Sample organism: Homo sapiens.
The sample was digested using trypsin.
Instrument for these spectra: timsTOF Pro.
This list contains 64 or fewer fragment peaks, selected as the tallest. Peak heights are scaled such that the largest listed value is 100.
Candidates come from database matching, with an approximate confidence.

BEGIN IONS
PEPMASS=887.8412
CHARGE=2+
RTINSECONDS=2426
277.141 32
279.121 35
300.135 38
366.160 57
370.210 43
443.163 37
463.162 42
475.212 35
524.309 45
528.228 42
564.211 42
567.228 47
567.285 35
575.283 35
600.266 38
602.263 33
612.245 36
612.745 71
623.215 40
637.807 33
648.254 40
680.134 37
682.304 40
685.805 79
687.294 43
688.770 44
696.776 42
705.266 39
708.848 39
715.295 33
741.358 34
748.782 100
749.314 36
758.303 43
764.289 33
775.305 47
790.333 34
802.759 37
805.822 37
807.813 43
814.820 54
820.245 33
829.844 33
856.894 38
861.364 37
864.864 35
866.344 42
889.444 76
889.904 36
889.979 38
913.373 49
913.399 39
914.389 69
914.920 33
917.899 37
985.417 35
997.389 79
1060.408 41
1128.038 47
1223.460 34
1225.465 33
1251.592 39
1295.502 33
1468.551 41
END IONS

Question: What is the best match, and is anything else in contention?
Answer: FMSDAYM[+15.9949]GC[+71.0371]DQEYK, 99%

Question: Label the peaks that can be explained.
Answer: 567.285 is y(4), 682.304 is y(5), 913.373 is y(7), 1060.408 is y(8), 1223.460 is y(9), 612.245 is y(9)++, 705.266 is y(11)++, 748.782 is y(12)++, 279.121 is b(2), 463.162 is b(4)-H2O